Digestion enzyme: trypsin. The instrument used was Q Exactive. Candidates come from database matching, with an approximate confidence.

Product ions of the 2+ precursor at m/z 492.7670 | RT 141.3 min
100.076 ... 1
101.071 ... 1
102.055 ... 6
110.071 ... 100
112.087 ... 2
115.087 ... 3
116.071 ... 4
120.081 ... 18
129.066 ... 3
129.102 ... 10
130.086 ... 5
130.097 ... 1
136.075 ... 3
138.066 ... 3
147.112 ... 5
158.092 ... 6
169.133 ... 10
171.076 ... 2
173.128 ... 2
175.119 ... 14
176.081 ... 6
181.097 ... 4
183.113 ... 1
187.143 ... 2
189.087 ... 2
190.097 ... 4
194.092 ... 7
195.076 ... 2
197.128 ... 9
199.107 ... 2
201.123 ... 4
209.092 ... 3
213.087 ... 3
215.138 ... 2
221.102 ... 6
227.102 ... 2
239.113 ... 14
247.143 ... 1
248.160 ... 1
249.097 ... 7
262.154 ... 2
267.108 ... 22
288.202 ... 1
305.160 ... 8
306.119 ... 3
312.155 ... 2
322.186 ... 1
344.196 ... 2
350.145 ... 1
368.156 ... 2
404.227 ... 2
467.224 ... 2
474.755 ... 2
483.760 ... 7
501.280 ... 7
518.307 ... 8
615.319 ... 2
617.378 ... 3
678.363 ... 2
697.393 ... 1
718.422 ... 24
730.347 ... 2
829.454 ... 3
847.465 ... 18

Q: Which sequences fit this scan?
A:
1. HETVPVFR 0.99

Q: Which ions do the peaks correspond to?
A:
175.119 → y1 +R
322.186 → y2 +F
518.307 → y4 +PV
617.378 → y5 +V
718.422 → y6 +T
847.465 → y7 +E
267.108 → b2 +HE
368.156 → b3 +T
467.224 → b4 +V
158.092 → y1-NH3
305.160 → y2-NH3
404.227 → y3-NH3
501.280 → y4-NH3
829.454 → y7-H2O
249.097 → b2-H2O
350.145 → b3-H2O
239.113 → a2
483.760 → prec-H2O²⁺
169.133 → int VP-CO
173.128 → int TV-CO
183.113 → int TV-H2O
197.128 → int VP
201.123 → int TV
247.143 → int VF
344.196 → int PVF
102.055 → imm E
110.071 → imm H
112.087 → imm R-NH3
120.081 → imm F